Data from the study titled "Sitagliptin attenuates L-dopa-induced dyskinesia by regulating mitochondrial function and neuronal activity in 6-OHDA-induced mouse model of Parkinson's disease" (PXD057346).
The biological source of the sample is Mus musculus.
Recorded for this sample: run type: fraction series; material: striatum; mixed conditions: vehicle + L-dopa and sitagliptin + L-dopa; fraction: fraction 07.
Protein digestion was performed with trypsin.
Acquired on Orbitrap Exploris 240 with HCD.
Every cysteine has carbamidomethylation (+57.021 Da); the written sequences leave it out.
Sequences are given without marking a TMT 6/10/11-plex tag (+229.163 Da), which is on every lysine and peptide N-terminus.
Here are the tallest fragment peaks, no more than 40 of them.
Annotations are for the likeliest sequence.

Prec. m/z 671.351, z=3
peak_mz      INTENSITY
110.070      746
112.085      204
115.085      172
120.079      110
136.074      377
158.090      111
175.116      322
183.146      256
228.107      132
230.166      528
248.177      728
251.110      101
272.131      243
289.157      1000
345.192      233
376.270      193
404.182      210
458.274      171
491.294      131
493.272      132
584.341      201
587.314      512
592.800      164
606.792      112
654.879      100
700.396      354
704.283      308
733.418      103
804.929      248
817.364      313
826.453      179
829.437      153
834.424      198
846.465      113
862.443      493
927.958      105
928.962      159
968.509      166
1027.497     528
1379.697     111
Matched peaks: y1 +R 175.116, y2 +N 289.157, y3 +D 404.182, y6 +GQN[+0.9840] 704.283, y7 +L 817.364, y9 +PI 1027.497, y14++ 834.424, b1 +D 345.192, b2 +L 458.274, b3 +E 587.314, b4 +I 700.396, b5 +E 829.437, b6++ +R 493.272, b9++ +PIL 654.879, b12++ +GQN[+0.9840] 804.929, b13++ +D 862.443, y1-NH3 158.090, y2-NH3 272.131, b6-NH3 968.509, imm. R-NH3 112.085, intact tag 230.166
Candidate: DLEIERPILGQN[+0.9840]DNR (confidence 0.95)
Mods: deamidation on N12 | Monoisotopic mass: 2011.0537 Da | Matched intensity: 61% | Protein match: Protein NDRG3 (Ndrg3, Q9QYF9) | Position in protein: 234-248 | Measured neutral mass: 2011.031 Da | Order taken from the database: P7-I8, G10-N12